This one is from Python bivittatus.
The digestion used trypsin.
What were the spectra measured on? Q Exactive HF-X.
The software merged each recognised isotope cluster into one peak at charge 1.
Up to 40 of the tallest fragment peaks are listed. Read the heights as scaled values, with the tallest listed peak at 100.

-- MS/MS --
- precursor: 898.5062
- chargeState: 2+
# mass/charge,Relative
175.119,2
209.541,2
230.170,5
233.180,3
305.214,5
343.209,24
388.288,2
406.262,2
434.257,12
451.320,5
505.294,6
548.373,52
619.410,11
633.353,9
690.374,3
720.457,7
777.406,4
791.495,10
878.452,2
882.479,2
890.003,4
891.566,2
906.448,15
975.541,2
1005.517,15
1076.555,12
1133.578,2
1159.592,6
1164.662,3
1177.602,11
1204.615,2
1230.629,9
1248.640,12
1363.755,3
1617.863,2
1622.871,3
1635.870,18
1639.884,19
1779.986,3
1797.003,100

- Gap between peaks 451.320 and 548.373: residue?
  The separation is 97.053, consistent with proline (P) at residue mass 97.053.

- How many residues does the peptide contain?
  Its length is 12 residues.

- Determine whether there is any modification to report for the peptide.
  Yes. The peptide carries the following: a TMTpro tag on the N-terminus and a TMTpro tag on K12.

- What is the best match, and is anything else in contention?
  [TMTpro]-EAQGSEVATAPK[TMTpro] (0.99)

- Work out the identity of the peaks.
  305.21	cleaved tag
406.26	a1
434.26	b1
451.32	y1
505.29	b2
548.37	y2
619.41	y3
633.35	b3
690.37	b4
720.46	y4
777.41	b5
791.50	y5
878.45	a6
906.45	b6
1005.52	b7
1076.56	b8
1159.59	b9-H2O
1177.60	b9
1230.63	b10-H2O
1248.64	b10

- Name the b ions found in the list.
  b1, b2, b3, b4, b5, b6, b7, b8, b9 and b10.

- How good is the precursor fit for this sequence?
  The calculated value is m/z 898.5059, and the resulting error is +0.3 ppm.

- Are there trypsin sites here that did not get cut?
  It has none.

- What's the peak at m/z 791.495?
  That peak, m/z 791.495, is y5: the last 5 residues (ATAPK), charge 1+.